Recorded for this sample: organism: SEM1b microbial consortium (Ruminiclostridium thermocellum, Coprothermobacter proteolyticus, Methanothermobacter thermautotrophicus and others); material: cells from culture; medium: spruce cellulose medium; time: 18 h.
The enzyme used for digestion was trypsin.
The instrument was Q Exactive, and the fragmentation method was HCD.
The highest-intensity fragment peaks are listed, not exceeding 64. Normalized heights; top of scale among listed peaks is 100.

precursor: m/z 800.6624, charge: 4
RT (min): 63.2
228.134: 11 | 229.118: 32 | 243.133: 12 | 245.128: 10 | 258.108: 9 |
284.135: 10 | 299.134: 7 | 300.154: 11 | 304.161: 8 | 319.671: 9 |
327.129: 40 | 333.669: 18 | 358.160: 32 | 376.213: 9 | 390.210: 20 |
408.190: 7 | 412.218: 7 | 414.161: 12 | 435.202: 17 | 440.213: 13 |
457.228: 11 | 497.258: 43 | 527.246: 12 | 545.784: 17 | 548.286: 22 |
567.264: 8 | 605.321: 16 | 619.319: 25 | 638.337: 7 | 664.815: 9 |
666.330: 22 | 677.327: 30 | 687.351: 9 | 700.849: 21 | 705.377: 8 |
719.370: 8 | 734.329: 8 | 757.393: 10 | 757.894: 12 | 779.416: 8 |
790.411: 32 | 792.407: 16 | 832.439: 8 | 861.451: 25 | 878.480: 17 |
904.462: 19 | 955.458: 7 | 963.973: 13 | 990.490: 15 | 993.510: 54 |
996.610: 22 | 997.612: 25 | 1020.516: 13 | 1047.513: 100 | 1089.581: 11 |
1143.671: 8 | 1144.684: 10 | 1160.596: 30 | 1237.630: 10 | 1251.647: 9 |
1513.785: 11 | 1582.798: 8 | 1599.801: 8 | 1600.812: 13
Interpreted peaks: 993.510 = b9, 497.258 = b9²⁺, 790.411 = y6, 677.327 = y5, 619.319 = b11²⁺, 861.451 = y7, 666.330 = b6, 548.286 = y4, 700.849 = b12²⁺, 390.210 = b7²⁺, 333.669 = b6²⁺, 878.480 = b8, 435.202 = y3, 545.784 = b10²⁺, 1600.812 = b14, 243.133 = internal-LE, 757.894 = b13²⁺ iso1, 1513.785 = b13, 228.134 = internal-NL, 300.154 = internal-DAL, 757.393 = b13²⁺, 1237.630 = b11, 245.128 = internal-PF, 284.135 = b5²⁺, 687.351 = y12²⁺, 1599.801 = y14, 304.161 = y2, 779.416 = b7, 567.264 = b5, 1582.798 = b14-H2O, 408.190 = internal-PFY, 638.337 = a6
Matches:
1. RSEHGVIVDPFYLSPENLIGDALELMER (fairly high, 90%)
Mods: none
Calculated monoisotopic mass: 3198.6019 Da
Precursor mass error: +5.8 ppm
Share of listed intensity explained: 50%
Cleavages seen: 17 of 27
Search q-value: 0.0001
Organism: Tepidanaerobacter acetatoxydans
Neutral mass: 3198.620 Da
Residues the ladder does not order: R1-G5, P15-E16, N17-D21, E27-R28